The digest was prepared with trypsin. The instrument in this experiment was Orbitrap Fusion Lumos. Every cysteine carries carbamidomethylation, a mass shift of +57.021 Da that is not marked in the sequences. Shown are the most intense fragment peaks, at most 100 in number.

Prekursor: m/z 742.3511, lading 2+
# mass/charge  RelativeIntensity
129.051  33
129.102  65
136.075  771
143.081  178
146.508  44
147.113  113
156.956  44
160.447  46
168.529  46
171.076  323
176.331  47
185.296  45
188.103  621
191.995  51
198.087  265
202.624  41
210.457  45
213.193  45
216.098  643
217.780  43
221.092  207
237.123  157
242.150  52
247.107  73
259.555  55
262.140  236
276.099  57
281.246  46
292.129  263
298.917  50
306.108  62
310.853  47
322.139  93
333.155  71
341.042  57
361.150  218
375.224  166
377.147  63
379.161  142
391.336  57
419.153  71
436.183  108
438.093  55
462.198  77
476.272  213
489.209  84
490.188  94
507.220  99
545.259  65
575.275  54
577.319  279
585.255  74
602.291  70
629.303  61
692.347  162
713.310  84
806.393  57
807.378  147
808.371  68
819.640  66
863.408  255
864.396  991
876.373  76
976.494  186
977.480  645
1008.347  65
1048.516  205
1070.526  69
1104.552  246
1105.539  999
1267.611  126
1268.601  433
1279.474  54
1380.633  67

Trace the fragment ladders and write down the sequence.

The precursor is at m/z 742.3511, its charge is 2+, and its neutral mass is 1482.688 Da.

With water plus a proton (19.018) as the starting point, the y ladder from the C-terminus reads:
y1 147.113: +128.095 = K
y2 262.140: +115.027 = D
y3 375.224: +113.084 = L/I
y4 476.272: +101.048 = T
y5 577.319: +101.047 = T
y6 692.347: +115.028 = tentatively D
y7 807.378: +115.031 = D
y8 864.396: +57.018 = G
y9 977.480: +113.084 = L/I
y10 1048.516: +71.036 = A
y11 1105.539: +57.023 = G
y12 1268.601: +163.062 = Y
Remainder from the last y ion to MH+: 215.09 = a gap that may be N + T, or Q + S (this step gives no order)

b ions: N-terminus first, starting mass one proton (1.007):
b2 216.098: +215.091 = a gap that may be N + T, or Q + S (this step gives no order)
b3 379.161: +163.063 = Y
b4 436.183: +57.022 = G
b5 507.220: +71.037 = A

Sequence with mass gaps: <215.091>YGALGD<115.028>TTLDK. Read L as L or I.

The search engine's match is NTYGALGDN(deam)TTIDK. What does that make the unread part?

NT weighs 215.091, for the gap of 215.091.
N(deam) weighs 115.027, for the gap of 115.028.
Its calculated mass is 1482.684 Da, and the precursor gives 1482.688.

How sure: very strong, 99%
Identified fragments: {"y11": 1105.539, "y8": 864.396, "imm. Y": 136.075, "y9": 977.480, "b2": 216.098, "a2": 188.103, "y12": 1268.601, "y5": 577.319, "b2-18": 198.087, "internal YGA": 292.129, "y2": 262.140, "b3-18": 361.150, "y4": 476.272, "internal YG": 221.092, "y10": 1048.516, "y3": 375.224, "y6": 692.347, "y7": 807.378, "b3": 379.161, "y1": 147.113, "b4": 436.183, "b5": 507.220, "b5-17": 490.188, "internal TYG": 322.139, "b5-18": 489.209, "b4-17": 419.153, "b6-18": 602.291, "y1-18": 129.102, "internal GAL": 242.150}